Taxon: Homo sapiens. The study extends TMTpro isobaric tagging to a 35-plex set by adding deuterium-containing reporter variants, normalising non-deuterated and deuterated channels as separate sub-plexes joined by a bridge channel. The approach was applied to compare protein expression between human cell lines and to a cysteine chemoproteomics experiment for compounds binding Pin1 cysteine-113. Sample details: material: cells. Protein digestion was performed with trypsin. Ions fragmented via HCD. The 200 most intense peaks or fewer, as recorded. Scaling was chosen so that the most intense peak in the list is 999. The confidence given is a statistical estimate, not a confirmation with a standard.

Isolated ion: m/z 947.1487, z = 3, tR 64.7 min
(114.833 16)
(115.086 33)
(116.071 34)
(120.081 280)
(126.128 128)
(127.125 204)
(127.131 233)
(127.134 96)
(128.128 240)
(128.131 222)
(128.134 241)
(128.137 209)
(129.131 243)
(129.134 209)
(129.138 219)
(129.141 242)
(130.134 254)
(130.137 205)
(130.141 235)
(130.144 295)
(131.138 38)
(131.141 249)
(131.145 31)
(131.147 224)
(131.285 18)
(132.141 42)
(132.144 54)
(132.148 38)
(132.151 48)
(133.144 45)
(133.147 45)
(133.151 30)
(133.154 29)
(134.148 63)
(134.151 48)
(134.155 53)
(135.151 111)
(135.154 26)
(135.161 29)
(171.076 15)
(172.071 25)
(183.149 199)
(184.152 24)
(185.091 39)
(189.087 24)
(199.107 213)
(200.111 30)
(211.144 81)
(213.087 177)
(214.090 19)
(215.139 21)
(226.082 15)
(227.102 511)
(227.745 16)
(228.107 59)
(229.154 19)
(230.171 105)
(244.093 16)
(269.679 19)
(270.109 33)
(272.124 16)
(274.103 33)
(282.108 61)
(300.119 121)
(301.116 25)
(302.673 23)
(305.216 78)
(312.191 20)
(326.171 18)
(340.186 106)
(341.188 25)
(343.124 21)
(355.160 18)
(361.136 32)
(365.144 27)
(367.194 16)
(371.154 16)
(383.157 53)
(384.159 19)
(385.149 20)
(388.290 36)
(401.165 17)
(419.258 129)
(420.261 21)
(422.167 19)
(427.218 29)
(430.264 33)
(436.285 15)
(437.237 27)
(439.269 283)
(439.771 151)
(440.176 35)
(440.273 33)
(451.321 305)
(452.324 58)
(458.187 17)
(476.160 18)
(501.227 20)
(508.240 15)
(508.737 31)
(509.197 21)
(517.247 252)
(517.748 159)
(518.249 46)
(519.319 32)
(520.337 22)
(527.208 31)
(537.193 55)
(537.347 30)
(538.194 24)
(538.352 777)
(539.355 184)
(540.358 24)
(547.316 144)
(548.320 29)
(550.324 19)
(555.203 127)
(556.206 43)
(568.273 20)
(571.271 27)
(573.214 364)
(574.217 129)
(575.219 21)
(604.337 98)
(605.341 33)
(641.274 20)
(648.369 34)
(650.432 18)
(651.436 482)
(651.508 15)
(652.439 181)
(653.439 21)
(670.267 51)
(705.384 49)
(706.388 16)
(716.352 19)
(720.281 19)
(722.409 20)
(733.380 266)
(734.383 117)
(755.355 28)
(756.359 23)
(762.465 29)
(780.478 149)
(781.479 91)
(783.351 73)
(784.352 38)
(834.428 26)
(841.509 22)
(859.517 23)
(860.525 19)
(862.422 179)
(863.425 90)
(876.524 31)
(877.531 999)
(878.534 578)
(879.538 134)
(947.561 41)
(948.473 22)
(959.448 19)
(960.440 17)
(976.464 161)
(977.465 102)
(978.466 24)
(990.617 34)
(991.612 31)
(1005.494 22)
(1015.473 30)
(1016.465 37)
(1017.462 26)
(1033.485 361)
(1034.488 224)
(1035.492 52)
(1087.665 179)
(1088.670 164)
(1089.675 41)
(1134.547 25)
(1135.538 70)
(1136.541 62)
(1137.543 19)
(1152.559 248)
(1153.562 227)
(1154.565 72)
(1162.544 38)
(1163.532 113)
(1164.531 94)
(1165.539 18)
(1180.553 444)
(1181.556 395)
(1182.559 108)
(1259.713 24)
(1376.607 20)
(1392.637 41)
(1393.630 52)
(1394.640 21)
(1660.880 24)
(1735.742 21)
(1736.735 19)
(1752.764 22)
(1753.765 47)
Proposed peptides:
* (+304.21)-NQGEENGFPDSTGDPLPEISK(+304.21), confident, 99%
Modified residues: a TMTpro tag on the N-terminus and a TMTpro tag on K21
Molecular formula: C110[13C]14H193N27[15N]4O44
Theoretical neutral mass: 2838.4169 Da
Backbone bonds with an ion: 17 of 20
Protein: Ectodysplasin-A receptor-associated adapter protein (EDARADD, Q8WWZ3)
Residues: 72-92
Observed mass: 2838.424 Da
Ion assignments: 451.321 is y_1, 538.352 is y_2, 269.679 is y_2^2, 651.436 is y_3, 780.478 is y_4, 877.531 is y_5, 439.269 is y_5^2, 990.617 is y_6, 1087.665 is y_7, 1259.713 is y_9, 419.258 is b_1, 547.316 is b_2, 604.337 is b_3, 733.380 is b_4, 862.422 is b_5, 976.464 is b_6, 1033.485 is b_7, 1180.553 is b_8, 1392.637 is b_10, 1752.764 is b_14, 520.337 is y_2-H2O, 762.465 is y_4-H2O, 859.517 is y_5-H2O, 430.264 is y_5-H2O^2, 716.352 is b_4-NH3, 1015.473 is b_7-H2O, 1016.465 is b_7-NH3, 1162.544 is b_8-H2O, 1163.532 is b_8-NH3, 1735.742 is b_14-NH3, 519.319 is a_2, 705.384 is a_4, 834.428 is a_5, 948.473 is a_6, 1005.494 is a_7, 1152.559 is a_8, 171.076 is internal ST-H2O, 172.071 is internal NG, 183.149 is internal PL-CO, 185.091 is internal PD-CO, 189.087 is internal ST, 199.107 is internal PE-CO, 211.144 is internal PL, 213.087 is internal PD, 226.082 is internal EN-H2O, 227.102 is internal PE, 244.093 is internal EN, 270.109 is internal GDP, 274.103 is internal TGD, 282.108 is internal PDS-H2O, 300.119 is internal PDS, 301.116 is internal ENG, 326.171 is internal DPL, 340.186 is internal LPE, 361.136 is internal DSTG, 371.154 is internal TGDP, 401.165 is internal PDST, 427.218 is internal PEIS, 437.237 is internal PLPE, 458.187 is internal PDSTG, 550.324 is internal PLPEI, 573.214 is internal PDSTGD, 120.081 is imm(F), 305.216 is whole tag, 126.128 is tag reporter, 127.125 is tag reporter, 127.131 is tag reporter, 127.134 is tag reporter, 128.128 is tag reporter, 128.131 is tag reporter, 128.134 is tag reporter, 128.137 is tag reporter, 129.131 is tag reporter, 129.134 is tag reporter, 129.138 is tag reporter, 129.141 is tag reporter, 130.134 is tag reporter, 130.137 is tag reporter, 130.141 is tag reporter, 130.144 is tag reporter, 131.138 is tag reporter, 131.141 is tag reporter, 131.145 is tag reporter, 131.147 is tag reporter, 132.141 is tag reporter, 132.144 is tag reporter, 132.148 is tag reporter, 132.151 is tag reporter, 133.144 is tag reporter, 133.147 is tag reporter, 133.151 is tag reporter, 133.154 is tag reporter, 134.148 is tag reporter, 134.151 is tag reporter, 134.155 is tag reporter, 135.151 is tag reporter, 135.154 is tag reporter, 135.161 is tag reporter, 184.152 is internal PL-CO 13C, 200.111 is internal PE-CO 13C, 214.090 is internal PD 13C, 228.107 is internal PE 13C, 341.188 is internal LPE 13C, 420.261 is b_1 13C, 439.771 is y_5^2 13C, 440.273 is y_5^2 13C2, 452.324 is y_1 13C, 539.355 is y_2 13C, 540.358 is y_2 13C2, 548.320 is b_2 13C, 574.217 is internal PDSTGD 13C, 575.219 is internal PDSTGD 13C2, 605.341 is b_3 13C, 652.439 is y_3 13C, 653.439 is y_3 13C2, 706.388 is a_4 13C, 734.383 is b_4 13C, 781.479 is y_4 13C, 860.525 is y_5-H2O 13C, 863.425 is b_5 13C, 878.534 is y_5 13C, 879.538 is y_5 13C2, 977.465 is b_6 13C, 978.466 is b_6 13C2, 991.612 is y_6 13C, 1017.462 is b_7-NH3 13C, 1034.488 is b_7 13C, 1035.492 is b_7 13C2, 1088.670 is y_7 13C, 1089.675 is y_7 13C2, 1153.562 is a_8 13C, 1154.565 is a_8 13C2, 1164.531 is b_8-NH3 13C, 1165.539 is b_8-NH3 13C2, 1181.556 is b_8 13C, 1182.559 is b_8 13C2, 1393.630 is b_10 13C, 1394.640 is b_10 13C2, 1736.735 is b_14-NH3 13C